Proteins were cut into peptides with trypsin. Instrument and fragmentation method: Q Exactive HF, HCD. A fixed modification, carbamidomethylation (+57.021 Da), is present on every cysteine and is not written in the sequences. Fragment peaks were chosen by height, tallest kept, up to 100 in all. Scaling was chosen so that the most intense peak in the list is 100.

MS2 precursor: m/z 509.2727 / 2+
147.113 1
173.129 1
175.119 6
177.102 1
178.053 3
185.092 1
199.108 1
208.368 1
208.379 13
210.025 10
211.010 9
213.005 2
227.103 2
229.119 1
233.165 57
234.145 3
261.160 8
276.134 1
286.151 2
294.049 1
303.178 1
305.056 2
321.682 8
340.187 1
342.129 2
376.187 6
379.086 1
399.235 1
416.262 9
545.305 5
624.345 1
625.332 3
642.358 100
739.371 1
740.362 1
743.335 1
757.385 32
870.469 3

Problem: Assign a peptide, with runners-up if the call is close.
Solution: FIDPELQR
Conf.: confident, 99%

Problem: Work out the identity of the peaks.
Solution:
m/z 175.119: y1
m/z 303.178: y2
m/z 416.262: y3
m/z 545.305: y4
m/z 642.358: y5
m/z 321.682: y5++
m/z 757.385: y6
m/z 870.469: y7
m/z 261.160: b2
m/z 376.187: b3
m/z 286.151: y2-NH3
m/z 399.235: y3-NH3
m/z 624.345: y5-H2O
m/z 625.332: y5-NH3
m/z 739.371: y6-H2O
m/z 740.362: y6-NH3
m/z 233.165: a2
m/z 199.108: internal PE-CO
m/z 227.103: internal PE
m/z 229.119: internal ID
m/z 340.187: internal PEL
m/z 342.129: internal DPE